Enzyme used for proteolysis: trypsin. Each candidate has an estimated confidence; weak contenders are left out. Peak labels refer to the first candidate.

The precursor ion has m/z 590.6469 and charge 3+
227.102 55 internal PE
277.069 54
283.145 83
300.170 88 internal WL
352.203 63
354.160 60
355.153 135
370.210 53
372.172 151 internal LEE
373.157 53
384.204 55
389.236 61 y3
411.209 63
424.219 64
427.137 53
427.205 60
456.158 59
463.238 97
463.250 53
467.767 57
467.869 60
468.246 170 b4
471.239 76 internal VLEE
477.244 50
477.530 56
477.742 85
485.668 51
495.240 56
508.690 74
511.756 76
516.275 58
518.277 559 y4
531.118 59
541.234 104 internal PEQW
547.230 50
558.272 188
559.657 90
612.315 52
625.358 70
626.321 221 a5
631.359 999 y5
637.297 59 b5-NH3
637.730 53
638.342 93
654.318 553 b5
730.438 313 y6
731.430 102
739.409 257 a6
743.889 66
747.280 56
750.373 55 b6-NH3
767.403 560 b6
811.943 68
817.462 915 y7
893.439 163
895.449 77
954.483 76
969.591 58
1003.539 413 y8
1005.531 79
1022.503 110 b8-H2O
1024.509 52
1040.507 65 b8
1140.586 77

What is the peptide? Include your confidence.
LPEQWLWSVLEEIK (99%)

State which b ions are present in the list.
b4, b5, b6 and b8.

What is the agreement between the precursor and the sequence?
The expected m/z is 590.6539, making the error -11.9 ppm.

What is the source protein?
tRNA (32-2'-O)-methyltransferase regulator THADA (THADA, Q6YHU6), residues 1134 to 1147.

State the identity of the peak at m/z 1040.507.
m/z 1040.507 is labelled b8, which refers to the first 8 residues (LPEQWLWS), charge 1+.